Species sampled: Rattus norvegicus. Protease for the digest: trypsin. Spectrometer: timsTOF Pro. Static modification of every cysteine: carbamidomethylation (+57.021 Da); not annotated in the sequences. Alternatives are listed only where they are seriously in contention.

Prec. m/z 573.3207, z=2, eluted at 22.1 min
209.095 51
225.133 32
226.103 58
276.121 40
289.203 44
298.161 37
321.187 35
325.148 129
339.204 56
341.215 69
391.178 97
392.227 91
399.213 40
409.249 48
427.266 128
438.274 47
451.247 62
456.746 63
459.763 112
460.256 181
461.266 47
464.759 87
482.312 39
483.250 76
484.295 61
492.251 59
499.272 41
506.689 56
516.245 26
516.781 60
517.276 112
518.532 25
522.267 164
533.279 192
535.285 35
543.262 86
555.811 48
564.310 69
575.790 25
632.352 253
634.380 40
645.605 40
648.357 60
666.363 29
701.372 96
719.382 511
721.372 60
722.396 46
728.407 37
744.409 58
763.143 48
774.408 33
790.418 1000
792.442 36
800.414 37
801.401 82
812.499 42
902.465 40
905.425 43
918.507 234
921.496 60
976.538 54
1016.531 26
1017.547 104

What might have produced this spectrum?
* LNKASVNMLR 99%

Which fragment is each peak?
790.418 y7, 719.382 y6, 632.352 y5, 918.507 y8, 533.279 y4, 427.266 b4, 459.763 y8^2, 701.372 y6-H2O, 564.310 precursor-H2O^2, 451.247 y8-NH3^2, 516.781 y9^2, 339.204 b3-NH3, 409.249 b4-H2O

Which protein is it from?
Large ribosomal subunit protein uL30 (Rpl7, P05426), residues 137 to 146; number of other genes with the same peptide: 2.